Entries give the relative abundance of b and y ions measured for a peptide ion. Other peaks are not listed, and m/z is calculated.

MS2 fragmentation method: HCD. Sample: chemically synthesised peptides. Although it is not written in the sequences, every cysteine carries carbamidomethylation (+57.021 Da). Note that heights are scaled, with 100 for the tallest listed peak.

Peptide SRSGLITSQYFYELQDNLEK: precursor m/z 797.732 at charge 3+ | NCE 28
- 147.113: 28.8 y1+
- 276.155: 8.2 y2+
- 358.208: 7.8 b7++
- 465.754: 9.3 b9++
- 501.278: 7.0 b5+
- 503.282: 26.3 y4+
- 547.285: 34.1 b10++
- 576.283: 9.5 y9++
- 614.362: 58.6 b6+
- 618.309: 44.1 y5+
- 620.820: 9.7 b11++
- 702.351: 8.3 b12++
- 715.410: 23.7 b7+
- 746.368: 66.6 y6+
- 802.442: 20.1 b8+
- 859.452: 81.3 y7+
- 930.500: 84.2 b9+
- 988.495: 77.7 y8+
- 1058.521: 9.4 b18++
- 1093.564: 59.0 b10+
- 1151.558: 100.0 y9+
- 1152.579: 51.4 y19++
- 1240.632: 34.2 b11+
- 1298.626: 54.6 y10+
- 1461.690: 9.1 y11+

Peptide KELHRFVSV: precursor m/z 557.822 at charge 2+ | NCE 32
- 118.086: 6.5 y1+
- 205.118: 24.5 y2+
- 258.145: 7.1 b2+
- 304.182: 1.2 y5++
- 304.187: 1.2 y3+
- 332.698: 3.3 b5++
- 371.229: 10.6 b3+
- 372.711: 7.9 y6++
- 406.232: 13.5 b6++
- 429.253: 12.6 y7++
- 455.767: 48.9 b7++
- 493.775: 5.8 y8++
- 499.283: 21.7 b8++
- 508.288: 45.4 b4+
- 607.356: 27.0 y5+
- 664.389: 7.5 b5+
- 744.415: 66.1 y6+
- 811.457: 5.6 b6+
- 857.499: 100.0 y7+
- 910.526: 9.8 b7+
- 986.542: 78.1 y8+
- 997.558: 3.4 b8+

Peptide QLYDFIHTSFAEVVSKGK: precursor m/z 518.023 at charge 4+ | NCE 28
- 147.113: 3.6 y1+
- 204.134: 7.8 y2+
- 242.150: 8.2 b2+
- 259.668: 12.9 y5++
- 309.203: 12.9 y6++
- 332.229: 3.2 y3+
- 419.261: 49.5 y4+
- 430.566: 5.9 y12+++
- 482.777: 2.7 y9++
- 517.284: 14.9 y14+++
- 518.330: 100.0 y5+
- 555.626: 24.7 y15+++
- 576.817: 9.8 y11++
- 609.981: 17.0 y16+++
- 617.398: 22.5 y6+
- 645.346: 17.5 y12++
- 662.322: 5.7 b11++
- 701.888: 3.3 y13++
- 726.843: 2.7 b12++
- 746.441: 8.5 y7+
- 775.422: 12.3 y14++
- 832.936: 5.8 y15++

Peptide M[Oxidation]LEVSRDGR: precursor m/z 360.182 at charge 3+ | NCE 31
- 175.119: 86.6 y1+
- 232.140: 100.0 y2+
- 252.138: 3.7 y4++
- 295.654: 31.2 y5++
- 345.188: 62.5 y6++
- 347.167: 24.2 y3+
- 409.709: 60.8 y7++
- 466.251: 25.6 y8++

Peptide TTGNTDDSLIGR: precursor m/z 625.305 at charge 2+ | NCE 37
- 203.103: 34.6 b2+
- 232.140: 54.5 y2+
- 260.124: 1.9 b3+
- 345.224: 31.9 y3+
- 374.167: 4.9 b4+
- 438.725: 0.6 y8++
- 458.309: 16.8 y4+
- 475.215: 1.2 b5+
- 545.341: 89.4 y5+
- 660.367: 69.4 y6+
- 775.394: 56.6 y7+
- 876.442: 46.8 y8+
- 990.485: 23.1 y9+
- 1047.506: 100.0 y10+
- 1148.554: 3.9 y11+

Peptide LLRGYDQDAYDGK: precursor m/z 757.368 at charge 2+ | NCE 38
- 147.113: 23.8 y1+
- 204.134: 91.7 y2+
- 227.175: 5.7 b2+
- 319.161: 42.4 y3+
- 359.698: 4.1 b6++
- 383.277: 12.1 b3+
- 423.727: 2.2 b7++
- 440.298: 3.0 b4+
- 481.241: 11.3 b8++
- 482.225: 13.0 y4+
- 516.759: 0.7 b9++
- 553.262: 11.6 y5+
- 603.361: 6.8 b5+
- 668.289: 3.2 y6+
- 718.388: 74.8 b6+
- 796.347: 1.8 y7+
- 846.447: 9.4 b7+
- 961.474: 100.0 b8+
- 1032.511: 26.0 b9+
- 1131.459: 1.7 y10+
- 1195.574: 6.6 b10+
- 1310.601: 22.6 b11+
- 1367.623: 4.3 b12+

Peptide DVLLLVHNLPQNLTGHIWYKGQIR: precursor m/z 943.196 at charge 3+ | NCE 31
- 175.119: 18.1 y1+
- 215.103: 42.0 b2+
- 288.203: 4.8 y2+
- 301.193: 2.7 y5++
- 328.187: 100.0 b3+
- 416.262: 3.0 y3+
- 441.271: 73.9 b4+
- 473.283: 23.4 y4+
- 475.764: 3.3 y7++
- 532.306: 4.7 y8++
- 554.355: 30.5 b5+
- 600.835: 5.9 y9++
- 601.378: 16.5 y5+
- 629.346: 4.8 y10++
- 653.423: 9.6 b6+
- 679.870: 7.9 y11++
- 735.427: 2.5 b13++
- 736.412: 4.5 y12++
- 764.441: 27.2 y6+
- 790.482: 8.6 b7+
- 793.434: 6.3 y13++
- 857.463: 4.5 y14++
- 882.991: 6.8 b16++
- 904.525: 14.7 b8+
- 905.989: 63.2 y15++
- 939.533: 2.5 b17++
- 950.521: 67.3 y7+
- 962.531: 17.0 y16++
- 1017.609: 23.5 b9+
- 1019.553: 26.9 y17++
- 1063.605: 28.8 y8+
- 1088.082: 49.4 y18++
- 1137.616: 22.8 y19++
- 1194.158: 13.3 y20++
- 1200.664: 11.9 y9+
- 1242.720: 4.5 b11+
- 1250.700: 5.1 y21++
- 1257.685: 16.8 y10+
- 1356.763: 2.8 b12+
- 1356.777: 2.8 y23++
- 1358.733: 19.1 y11+
- 1471.817: 5.4 y12+
- 1585.860: 4.9 y13+
- 1810.971: 13.0 y15+

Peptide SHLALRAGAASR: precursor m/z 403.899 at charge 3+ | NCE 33
- 175.119: 11.7 y1+
- 225.098: 37.3 b2+
- 231.127: 0.4 y5++
- 262.151: 1.2 y2+
- 333.188: 2.6 y3+
- 338.182: 6.1 b3+
- 344.696: 1.7 y7++
- 375.224: 9.8 b7++
- 401.238: 5.0 y8++
- 403.735: 6.8 b8++
- 409.219: 1.0 b4+
- 436.757: 48.0 y9++
- 461.247: 7.2 y5+
- 493.299: 100.0 y10++
- 532.284: 10.4 y6+
- 561.828: 2.4 y11++

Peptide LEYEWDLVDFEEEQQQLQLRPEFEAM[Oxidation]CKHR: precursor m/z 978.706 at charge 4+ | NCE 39
- 175.119: 62.6 y1+
- 243.134: 100.0 b2+
- 312.178: 15.4 y2+
- 406.197: 19.9 b3+
- 440.273: 11.0 y3+
- 535.240: 11.6 b4+
- 600.303: 8.3 y4+
- 721.319: 4.6 b5+
- 738.845: 2.8 y11++
- 795.387: 6.3 y12++
- 836.346: 8.8 b6+
- 859.417: 5.7 y13++
- 915.959: 7.4 y14++
- 979.988: 7.2 y15++
- 1044.017: 4.0 y16++
- 1108.047: 4.6 y17++
- 1172.568: 3.9 y18++
- 1301.610: 2.9 y20++
- 1320.582: 4.4 y10+
- 1432.658: 2.6 y22++

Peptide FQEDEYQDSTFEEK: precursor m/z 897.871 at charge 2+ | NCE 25
- 147.113: 6.4 y1+
- 276.134: 72.9 b2+
- 405.177: 23.9 b3+
- 520.204: 10.9 b4+
- 552.266: 13.5 y4+
- 573.751: 1.1 y9++
- 649.246: 12.0 b5+
- 653.314: 10.9 y5+
- 740.346: 23.0 y6+
- 812.310: 8.8 b6+
- 824.336: 10.0 y13++
- 855.373: 33.8 y7+
- 940.368: 5.9 b7+
- 983.432: 39.7 y8+
- 1055.395: 4.2 b8+
- 1142.427: 1.4 b9+
- 1146.495: 52.3 y9+
- 1243.475: 1.6 b10+
- 1275.538: 23.9 y10+
- 1390.543: 43.8 b11+
- 1390.564: 43.8 y11+
- 1519.586: 100.0 b12+
- 1519.607: 100.0 y12+

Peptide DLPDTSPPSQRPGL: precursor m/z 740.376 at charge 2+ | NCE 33
- 132.102: 0.4 y1+
- 229.118: 4.0 b2+
- 286.176: 4.8 y3+
- 326.171: 1.0 b3+
- 377.714: 4.5 y7++
- 426.240: 43.9 y8++
- 441.198: 0.7 b4+
- 442.277: 4.3 y4+
- 469.756: 1.0 y9++
- 520.280: 0.3 y10++
- 542.246: 1.6 b5+
- 570.336: 1.9 y5+
- 626.320: 24.7 y12++
- 629.278: 1.0 b6+
- 657.368: 3.8 y6+
- 674.828: 0.3 b13++
- 682.862: 0.7 y13++
- 754.421: 22.4 y7+
- 851.473: 100.0 y8+
- 938.505: 22.6 y9+
- 1039.553: 12.0 y10+
- 1154.580: 7.9 y11+
- 1194.575: 0.9 b11+
- 1251.633: 5.8 y12+

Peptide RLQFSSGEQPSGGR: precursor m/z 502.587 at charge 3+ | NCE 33
- 175.119: 3.0 y1+
- 188.601: 0.8 y4++
- 199.629: 0.7 b3++
- 232.140: 1.3 y2+
- 237.127: 18.3 y5++
- 270.192: 2.7 b2+
- 273.163: 0.6 b4++
- 289.162: 6.4 y3+
- 316.679: 2.0 b5++
- 376.194: 19.3 y4+
- 388.706: 0.3 b7++
- 398.251: 15.3 b3+
- 453.227: 0.6 b8++
- 473.247: 100.0 y5+
- 545.319: 11.9 b4+
- 601.305: 7.5 y6+
- 632.352: 10.5 b5+
- 719.383: 11.4 b6+
- 730.348: 1.4 y7+
- 776.405: 22.3 b7+
- 787.369: 1.8 y8+
- 874.401: 1.7 y9+
- 905.448: 23.6 b8+
- 961.433: 0.4 y10+
- 1033.506: 6.5 b9+